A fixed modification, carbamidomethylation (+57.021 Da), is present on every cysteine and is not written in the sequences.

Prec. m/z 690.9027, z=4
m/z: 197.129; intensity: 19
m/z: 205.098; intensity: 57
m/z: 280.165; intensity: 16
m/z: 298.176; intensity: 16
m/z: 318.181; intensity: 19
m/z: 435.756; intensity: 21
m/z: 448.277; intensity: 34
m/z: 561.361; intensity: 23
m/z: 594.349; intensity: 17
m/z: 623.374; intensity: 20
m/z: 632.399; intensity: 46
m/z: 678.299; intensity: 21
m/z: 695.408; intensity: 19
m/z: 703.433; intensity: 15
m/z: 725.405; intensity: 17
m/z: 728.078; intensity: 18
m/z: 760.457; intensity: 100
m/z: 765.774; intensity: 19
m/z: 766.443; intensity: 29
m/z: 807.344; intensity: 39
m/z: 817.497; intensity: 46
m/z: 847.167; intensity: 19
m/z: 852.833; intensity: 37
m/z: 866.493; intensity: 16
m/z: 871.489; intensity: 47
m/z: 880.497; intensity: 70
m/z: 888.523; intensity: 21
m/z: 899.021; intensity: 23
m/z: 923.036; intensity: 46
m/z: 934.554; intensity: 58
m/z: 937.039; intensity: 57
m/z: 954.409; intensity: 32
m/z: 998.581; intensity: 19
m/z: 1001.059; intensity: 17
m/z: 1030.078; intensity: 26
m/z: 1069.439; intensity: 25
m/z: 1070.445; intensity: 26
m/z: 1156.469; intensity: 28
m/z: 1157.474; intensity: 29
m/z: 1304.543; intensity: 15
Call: GFGTTLGNSLRRVLLSSLQGAAITTVK, probability 0.90
Modified residues: none
Elemental formula: C121H210N36O37
Bonds covered: 8 of 26
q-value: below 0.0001
Marked peaks: b2 205.098, y9-H2O^2+ 435.756, y4 448.277, y5 561.361, y6 632.399, y7 703.433, y8 760.457, y25^3+ 852.833, y9-NH3 871.489, b17^2+ 880.497, y9 888.523, b18^2+ 937.039, b19^2+ 1001.059

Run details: Source organism: Myxococcus xanthus DK 1622. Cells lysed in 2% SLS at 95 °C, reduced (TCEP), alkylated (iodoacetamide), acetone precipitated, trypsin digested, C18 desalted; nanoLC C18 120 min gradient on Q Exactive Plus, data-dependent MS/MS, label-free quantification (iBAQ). Experimental condition: strain: DK1622 derivative. The peptides come from proteins digested with trypsin.